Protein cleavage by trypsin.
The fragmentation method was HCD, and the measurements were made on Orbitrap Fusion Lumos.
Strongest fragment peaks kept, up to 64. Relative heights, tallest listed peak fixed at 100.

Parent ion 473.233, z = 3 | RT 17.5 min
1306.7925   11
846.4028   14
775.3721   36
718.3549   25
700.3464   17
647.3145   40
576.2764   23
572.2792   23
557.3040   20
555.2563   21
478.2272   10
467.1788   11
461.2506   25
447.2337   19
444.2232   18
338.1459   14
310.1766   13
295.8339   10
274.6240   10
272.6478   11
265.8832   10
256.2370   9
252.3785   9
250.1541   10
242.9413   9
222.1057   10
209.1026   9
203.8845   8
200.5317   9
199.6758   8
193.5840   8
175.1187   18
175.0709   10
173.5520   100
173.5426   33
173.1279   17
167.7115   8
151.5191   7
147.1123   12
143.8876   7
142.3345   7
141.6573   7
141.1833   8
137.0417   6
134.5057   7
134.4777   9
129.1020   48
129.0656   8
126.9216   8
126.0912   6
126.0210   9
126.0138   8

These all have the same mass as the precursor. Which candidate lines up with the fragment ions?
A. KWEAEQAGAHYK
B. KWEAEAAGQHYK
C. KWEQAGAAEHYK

C, sequence KWEQAGAAEHYK. For the b and y ions, the match counts are 4 for A, 4 for B and 11 for C.

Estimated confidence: near certain
What each peak is: y1-18 129.1020, y1 147.1123, y2 310.1766, internal-AEH 338.1459, b3 444.2232, y3 447.2337, b4-17 555.2563, b4 572.2792, y4 576.2764, y5 647.3145, b6 700.3464, y6 718.3549, y7 775.3721, y8 846.4028